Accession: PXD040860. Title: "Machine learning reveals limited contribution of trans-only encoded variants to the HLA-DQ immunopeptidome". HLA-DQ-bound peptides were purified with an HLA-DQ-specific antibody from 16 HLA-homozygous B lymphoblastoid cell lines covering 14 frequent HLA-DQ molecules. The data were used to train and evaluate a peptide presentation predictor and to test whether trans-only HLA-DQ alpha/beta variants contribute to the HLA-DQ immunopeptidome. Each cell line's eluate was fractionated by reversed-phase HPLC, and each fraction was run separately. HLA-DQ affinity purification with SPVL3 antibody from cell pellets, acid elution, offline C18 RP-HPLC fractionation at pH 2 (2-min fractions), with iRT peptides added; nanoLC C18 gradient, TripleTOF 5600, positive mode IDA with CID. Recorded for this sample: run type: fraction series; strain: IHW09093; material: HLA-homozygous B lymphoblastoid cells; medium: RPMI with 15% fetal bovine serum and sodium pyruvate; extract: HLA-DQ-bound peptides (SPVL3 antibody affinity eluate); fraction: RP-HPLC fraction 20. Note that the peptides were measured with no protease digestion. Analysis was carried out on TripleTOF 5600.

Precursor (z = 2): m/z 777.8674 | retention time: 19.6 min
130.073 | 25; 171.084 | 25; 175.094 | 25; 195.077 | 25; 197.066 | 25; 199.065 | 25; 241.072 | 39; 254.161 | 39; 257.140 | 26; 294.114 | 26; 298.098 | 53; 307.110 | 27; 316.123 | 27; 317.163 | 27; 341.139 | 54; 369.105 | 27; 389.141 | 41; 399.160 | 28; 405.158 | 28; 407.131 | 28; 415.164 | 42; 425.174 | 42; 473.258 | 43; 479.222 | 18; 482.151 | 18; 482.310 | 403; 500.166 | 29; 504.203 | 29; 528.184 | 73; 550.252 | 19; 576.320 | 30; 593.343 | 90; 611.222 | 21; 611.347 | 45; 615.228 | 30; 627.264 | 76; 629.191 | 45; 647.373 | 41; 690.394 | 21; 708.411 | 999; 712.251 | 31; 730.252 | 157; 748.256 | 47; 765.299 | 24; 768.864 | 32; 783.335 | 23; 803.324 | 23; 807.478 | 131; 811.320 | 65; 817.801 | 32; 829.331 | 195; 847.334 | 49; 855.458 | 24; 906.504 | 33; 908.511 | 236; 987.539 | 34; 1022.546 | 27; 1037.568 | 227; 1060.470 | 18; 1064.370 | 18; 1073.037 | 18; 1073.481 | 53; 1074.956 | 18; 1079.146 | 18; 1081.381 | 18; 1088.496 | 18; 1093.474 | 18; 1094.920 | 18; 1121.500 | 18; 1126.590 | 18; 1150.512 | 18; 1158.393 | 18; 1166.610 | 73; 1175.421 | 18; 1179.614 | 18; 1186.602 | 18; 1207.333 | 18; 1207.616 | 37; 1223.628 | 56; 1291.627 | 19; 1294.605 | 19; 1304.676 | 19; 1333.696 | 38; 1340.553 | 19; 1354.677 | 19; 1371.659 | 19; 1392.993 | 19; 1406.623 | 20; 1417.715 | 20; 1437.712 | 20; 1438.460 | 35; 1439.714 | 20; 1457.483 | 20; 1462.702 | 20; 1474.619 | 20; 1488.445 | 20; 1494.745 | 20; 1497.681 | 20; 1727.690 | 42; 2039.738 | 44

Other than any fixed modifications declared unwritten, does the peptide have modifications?
No, none to report.

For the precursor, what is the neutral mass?
Taking the proton mass 1.00728 off the m/z and then multiplying by 2 gives 1553.720 Da.

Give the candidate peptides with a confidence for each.
* DSEGEETVPEPRLP, probability 99%

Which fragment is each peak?
int. PR (254.161), b4 (389.141), y4 (482.310), b5-H2O (500.166), y5-H2O (593.343), y5 (611.347), b6-H2O (629.191), y6-H2O (690.394), y6 (708.411), b7-H2O (730.252), b7 (748.256), prec-H2O++ (768.864), y7 (807.478), b8-H2O (829.331), b8 (847.334), y8 (908.511), y9 (1037.568), y10 (1166.610), y11 (1223.628), b13 (1439.714)

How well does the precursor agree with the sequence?
By calculation the m/z is 777.8677, which means an error of -0.4 ppm.